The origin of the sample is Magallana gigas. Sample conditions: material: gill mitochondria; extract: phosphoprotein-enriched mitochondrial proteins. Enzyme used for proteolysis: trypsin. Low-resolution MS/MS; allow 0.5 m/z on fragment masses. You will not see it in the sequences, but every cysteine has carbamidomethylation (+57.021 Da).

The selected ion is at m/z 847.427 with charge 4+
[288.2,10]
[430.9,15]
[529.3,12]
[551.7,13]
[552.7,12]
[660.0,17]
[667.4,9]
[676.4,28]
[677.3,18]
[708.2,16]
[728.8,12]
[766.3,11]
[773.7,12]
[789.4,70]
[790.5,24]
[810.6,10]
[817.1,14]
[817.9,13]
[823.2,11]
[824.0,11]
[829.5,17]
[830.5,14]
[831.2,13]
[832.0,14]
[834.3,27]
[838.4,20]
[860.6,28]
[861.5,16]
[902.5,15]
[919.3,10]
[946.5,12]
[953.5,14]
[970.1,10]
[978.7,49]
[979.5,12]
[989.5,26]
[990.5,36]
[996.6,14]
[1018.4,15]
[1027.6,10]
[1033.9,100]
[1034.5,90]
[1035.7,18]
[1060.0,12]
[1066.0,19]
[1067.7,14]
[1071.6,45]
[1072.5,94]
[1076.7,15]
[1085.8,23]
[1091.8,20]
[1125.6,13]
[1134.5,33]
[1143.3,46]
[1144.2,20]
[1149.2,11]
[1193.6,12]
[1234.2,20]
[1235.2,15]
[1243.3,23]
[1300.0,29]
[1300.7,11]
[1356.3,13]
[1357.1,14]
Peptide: RAFDDAIAELDTLNEESYKDSTLIM(+15.99)QLLR
Conf.: 99%
Lower-ranked matches: n/a
Elemental formula: C146H236N38O52S | Monoisotopic mass: 3385.6712 Da | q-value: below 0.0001 | Measured neutral mass: 3385.679 Da | Order not fixed by the main ion series: R1-A8, E15-Y18, S21-T22, L23-M25, Q26-L27
Interpreted peaks:
1033.9 → b27+++
789.4 → b7 or y6
978.7 → y16++
1143.3 → y19++
1071.6 → b28+++
1300.0 → y22++ or b23++
676.4 → y5 or b6
989.5 → b9
1243.3 → b22++
1085.8 → y18++
1234.2 → b22-H2O++
1091.8 → b19++
660.0 → b12++
902.5 → y7 or b16++
1076.7 → y18-H2O++
430.9 → b8++
1356.3 → b24++ or y23++
551.7 → b10++
773.7 → b14++
529.3 → y4
1149.2 → b20++
1300.7 → b12-H2O
288.2 → y2
1027.6 → b18++
667.4 → y11++